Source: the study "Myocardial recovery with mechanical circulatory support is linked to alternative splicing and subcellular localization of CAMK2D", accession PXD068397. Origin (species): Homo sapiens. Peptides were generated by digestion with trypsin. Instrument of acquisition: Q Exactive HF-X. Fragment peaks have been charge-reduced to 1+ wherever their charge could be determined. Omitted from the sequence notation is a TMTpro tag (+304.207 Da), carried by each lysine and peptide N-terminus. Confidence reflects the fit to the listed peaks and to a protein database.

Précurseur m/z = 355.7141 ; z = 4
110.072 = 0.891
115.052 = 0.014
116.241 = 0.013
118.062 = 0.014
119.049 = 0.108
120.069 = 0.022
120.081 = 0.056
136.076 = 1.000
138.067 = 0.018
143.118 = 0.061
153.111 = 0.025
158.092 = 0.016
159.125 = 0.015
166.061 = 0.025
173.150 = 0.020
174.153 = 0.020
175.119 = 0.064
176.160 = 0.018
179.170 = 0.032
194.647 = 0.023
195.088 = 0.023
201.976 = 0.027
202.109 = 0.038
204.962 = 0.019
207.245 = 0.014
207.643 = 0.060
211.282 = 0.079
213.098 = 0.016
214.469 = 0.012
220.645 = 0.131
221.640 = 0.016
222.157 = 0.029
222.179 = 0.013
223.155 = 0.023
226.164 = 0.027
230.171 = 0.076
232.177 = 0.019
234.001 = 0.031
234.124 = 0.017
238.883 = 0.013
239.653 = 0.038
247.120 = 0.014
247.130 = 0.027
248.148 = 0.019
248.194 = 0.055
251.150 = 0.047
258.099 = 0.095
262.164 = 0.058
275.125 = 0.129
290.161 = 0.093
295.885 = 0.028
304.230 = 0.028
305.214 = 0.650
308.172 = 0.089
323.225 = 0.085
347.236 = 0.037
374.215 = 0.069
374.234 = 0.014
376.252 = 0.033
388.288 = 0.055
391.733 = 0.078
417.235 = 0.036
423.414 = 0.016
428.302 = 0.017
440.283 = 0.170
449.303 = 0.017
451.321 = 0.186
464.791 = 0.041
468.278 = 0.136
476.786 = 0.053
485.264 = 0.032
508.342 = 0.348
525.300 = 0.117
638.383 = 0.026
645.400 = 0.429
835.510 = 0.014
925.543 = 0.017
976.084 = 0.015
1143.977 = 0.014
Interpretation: YGLHHGK
Estimated confidence: firm
Also possible: nothing close
Monoisotopic mass: 1418.8280 Da
Bond coverage: 6 of 6
Organism: Homo sapiens
Observed mass: 1418.827 Da
Peptide ends: one end was not made by the enzyme
Peak assignments: Y immonium (136.076), H immonium (110.072), tag ion (305.214), y3+ (645.400), y2+ (508.342), y1+ (451.321), a1+ (440.283), b1+ (468.278), int(HH) (275.125), b2+ (525.300), int(GLH) (308.172), y4++ (391.733), y6++ (476.786), int(LH) (251.150), b6++ (485.264), y1++ (226.164), int(HH-CO) (247.130), b3+ (638.383), int(LH-CO) (223.155), int(HG) (195.088)